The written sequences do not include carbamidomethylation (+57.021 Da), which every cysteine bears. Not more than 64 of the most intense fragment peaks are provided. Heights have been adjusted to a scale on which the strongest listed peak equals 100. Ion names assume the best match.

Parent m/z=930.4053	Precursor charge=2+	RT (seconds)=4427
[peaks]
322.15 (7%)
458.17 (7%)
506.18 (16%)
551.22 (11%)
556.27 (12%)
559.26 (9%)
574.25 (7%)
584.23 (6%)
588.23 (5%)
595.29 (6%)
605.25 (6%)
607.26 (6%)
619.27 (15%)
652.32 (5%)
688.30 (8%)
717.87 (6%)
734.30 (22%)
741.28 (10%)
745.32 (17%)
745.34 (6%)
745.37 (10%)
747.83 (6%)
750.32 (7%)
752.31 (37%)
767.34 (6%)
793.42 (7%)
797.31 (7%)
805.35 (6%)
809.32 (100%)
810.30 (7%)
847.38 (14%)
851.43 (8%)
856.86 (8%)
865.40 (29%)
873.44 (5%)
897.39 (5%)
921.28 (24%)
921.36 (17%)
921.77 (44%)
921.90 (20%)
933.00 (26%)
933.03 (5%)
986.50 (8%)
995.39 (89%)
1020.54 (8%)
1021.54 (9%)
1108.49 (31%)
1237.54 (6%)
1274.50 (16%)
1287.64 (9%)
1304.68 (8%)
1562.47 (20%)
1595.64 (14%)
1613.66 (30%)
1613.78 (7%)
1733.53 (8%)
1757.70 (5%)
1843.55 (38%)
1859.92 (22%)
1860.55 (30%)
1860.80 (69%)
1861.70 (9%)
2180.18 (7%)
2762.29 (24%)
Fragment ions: {"809.32": "y7", "995.39": "y8", "752.31": "y6", "1108.49": "y9", "1613.66": "y13", "865.40": "b7", "734.30": "y6-H2O", "921.90": "prec-NH3^2", "745.32": "y7-CH4SO", "506.18": "internal FDNE", "619.27": "y10^2", "1595.64": "y13-H2O", "847.38": "b7-H2O", "551.22": "y4", "688.30": "y6-CH4SO", "856.86": "y14^2", "322.15": "y2", "1237.54": "y10"}
Possible identities:
#1 FVFDNELWGNSNDM[Oxidation]R	0.99
Monoisotopic mass: 1858.7944 Da
Error: +0.9 ppm
Intensity explained: 45%
Cleavages seen: 9 of 14
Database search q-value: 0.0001

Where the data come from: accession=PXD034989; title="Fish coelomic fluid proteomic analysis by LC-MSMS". The sample was digested using trypsin. Recorded on timsTOF Pro.